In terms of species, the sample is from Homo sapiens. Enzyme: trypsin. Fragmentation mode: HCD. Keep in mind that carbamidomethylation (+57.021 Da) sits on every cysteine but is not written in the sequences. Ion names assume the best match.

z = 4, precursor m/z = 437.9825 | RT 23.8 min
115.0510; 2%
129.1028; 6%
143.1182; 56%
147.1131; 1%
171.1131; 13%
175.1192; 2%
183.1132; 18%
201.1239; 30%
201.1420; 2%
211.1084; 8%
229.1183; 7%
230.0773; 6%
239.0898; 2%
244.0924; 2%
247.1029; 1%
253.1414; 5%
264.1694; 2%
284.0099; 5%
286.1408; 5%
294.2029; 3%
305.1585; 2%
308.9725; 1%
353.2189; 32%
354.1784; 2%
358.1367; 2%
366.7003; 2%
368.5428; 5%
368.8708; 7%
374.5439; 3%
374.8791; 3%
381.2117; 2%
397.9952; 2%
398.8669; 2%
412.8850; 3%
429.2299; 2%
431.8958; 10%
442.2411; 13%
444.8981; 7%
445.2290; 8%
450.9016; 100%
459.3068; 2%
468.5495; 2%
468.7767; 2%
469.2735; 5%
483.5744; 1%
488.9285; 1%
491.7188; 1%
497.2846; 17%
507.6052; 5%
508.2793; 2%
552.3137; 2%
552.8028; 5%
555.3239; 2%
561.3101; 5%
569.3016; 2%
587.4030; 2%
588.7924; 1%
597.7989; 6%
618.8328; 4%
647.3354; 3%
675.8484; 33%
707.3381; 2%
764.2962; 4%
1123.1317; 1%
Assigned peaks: int(GG) = 115.0510; int(GI-CO) = 143.1182; int(GI) = 171.1131; y1 = 175.1192; a2 = 201.1239; b2-H2O = 211.1084; b2 = 229.1183; int(GGD) = 230.0773; int(DQ) = 244.0924; b3 = 286.1408; y5(2+) = 294.2029; int(GGDQ) = 358.1367; y14(4+) = 366.7003; y10(3+) = 374.5439; y10(3+) isotope = 374.8791; b4-H2O = 381.2117; y11(3+) = 412.8850; y12(3+) = 431.8958; y13(3+) = 450.9016; y4 = 459.3068; y8(2+) = 468.7767; y9(2+) = 497.2846; y15(3+) = 507.6052; y10-H2O(2+) = 552.3137; y10-NH3(2+) = 552.8028; y10(2+) = 561.3101; y5 = 587.4030; y11(2+) = 618.8328; y12(2+) = 647.3354; y13(2+) = 675.8484
Top candidate: EVGIGGDQGPHDKGVKR 99%
Theoretical neutral mass: 1747.8965 Da
Precursor error: +2.5 ppm
Backbone bonds with an ion: 11 of 16
Protein: DNA-binding protein RFX5 (RFX5, P48382)
Residues: 416-432
Organism: Homo sapiens
Stretches of unproven order: E1-V2, P10-D12, G14-K16